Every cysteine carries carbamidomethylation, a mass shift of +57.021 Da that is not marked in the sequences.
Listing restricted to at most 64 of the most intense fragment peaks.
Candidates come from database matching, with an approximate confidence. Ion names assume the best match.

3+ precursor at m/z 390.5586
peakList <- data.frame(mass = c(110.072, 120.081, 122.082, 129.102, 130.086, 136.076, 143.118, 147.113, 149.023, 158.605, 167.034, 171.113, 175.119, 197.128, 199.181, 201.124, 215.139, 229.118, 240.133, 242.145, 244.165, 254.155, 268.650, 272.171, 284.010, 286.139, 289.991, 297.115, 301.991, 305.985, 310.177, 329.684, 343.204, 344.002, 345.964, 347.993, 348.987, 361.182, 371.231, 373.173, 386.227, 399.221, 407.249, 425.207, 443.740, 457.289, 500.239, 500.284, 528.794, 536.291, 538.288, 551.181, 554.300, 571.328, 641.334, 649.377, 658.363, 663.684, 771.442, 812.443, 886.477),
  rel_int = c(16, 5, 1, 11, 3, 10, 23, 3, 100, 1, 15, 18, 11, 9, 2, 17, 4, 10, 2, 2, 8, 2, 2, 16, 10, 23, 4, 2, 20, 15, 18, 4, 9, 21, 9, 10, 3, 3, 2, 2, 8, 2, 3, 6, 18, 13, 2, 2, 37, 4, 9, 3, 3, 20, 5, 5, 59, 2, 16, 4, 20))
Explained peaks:
mz,ion
658.363,y6+
528.794,y10++
286.139,int. GLD
143.118,a2+
571.328,y5+
886.477,y8+
443.740,y8++
171.113,b2+
272.171,y2+
771.442,y7+
457.289,y4+
175.119,y1+
386.227,y7++
641.334,y6-NH3+
329.684,y6++
554.300,y5-NH3+
399.221,b4+
500.284,y9++
371.231,a4+
Candidates, best first: {"IGLDLSNGKPR": "very strong"}
Calculated monoisotopic mass: 1168.6564 Da; Precursor mass error: -2.1 ppm; Intensity explained: 44%; Cleavages seen: 9 of 10; Protein match: T-complex protein 1 subunit alpha (TCP1, P17987); Position in protein: 486-496; Species: Homo sapiens; Measured neutral mass: 1168.654 Da

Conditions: Source species: Homo sapiens. Method used for fragmentation: HCD.